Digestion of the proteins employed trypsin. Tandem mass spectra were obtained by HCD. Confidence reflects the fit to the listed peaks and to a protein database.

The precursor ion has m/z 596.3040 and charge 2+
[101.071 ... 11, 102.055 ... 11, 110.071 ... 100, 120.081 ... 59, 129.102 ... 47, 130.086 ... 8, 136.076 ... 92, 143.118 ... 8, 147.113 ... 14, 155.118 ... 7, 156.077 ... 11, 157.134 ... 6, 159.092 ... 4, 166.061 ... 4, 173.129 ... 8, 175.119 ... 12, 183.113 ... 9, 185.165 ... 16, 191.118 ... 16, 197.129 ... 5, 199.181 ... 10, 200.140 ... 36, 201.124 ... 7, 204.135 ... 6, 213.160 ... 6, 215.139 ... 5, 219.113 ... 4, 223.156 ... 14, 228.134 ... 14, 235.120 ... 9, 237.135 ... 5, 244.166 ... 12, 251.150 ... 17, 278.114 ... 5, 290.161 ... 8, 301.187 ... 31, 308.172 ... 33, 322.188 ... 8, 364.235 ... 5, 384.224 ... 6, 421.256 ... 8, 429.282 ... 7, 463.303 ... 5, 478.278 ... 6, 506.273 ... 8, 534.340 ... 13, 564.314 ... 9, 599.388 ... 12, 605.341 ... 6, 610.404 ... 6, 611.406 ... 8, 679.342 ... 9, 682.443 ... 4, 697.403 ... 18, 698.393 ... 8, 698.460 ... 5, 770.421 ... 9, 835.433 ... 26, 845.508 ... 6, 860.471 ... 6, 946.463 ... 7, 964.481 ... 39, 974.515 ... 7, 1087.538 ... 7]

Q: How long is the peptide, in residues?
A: Peptide length = 10 residues.

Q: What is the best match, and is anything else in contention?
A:
* NLEGVDLEFR (prob. 99%)

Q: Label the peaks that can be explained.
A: 102.055 [Imm-E]; 120.081 [Imm-F]; 175.119 [y1]; 200.140 [a2]; 228.134 [b2]; 322.188 [y2]; 564.314 [y4]; 679.342 [y5]; 835.433 [y7]; 946.463 [y8-H2O]; 964.481 [y8]

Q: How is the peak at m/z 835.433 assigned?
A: What appears at m/z 835.433 is y7, namely the last 7 residues (GVDLEFR), charge 1+.

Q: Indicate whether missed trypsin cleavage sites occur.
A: None present.

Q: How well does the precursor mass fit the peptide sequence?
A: Since the calculated m/z is 596.3039, the error works out to +0.2 ppm.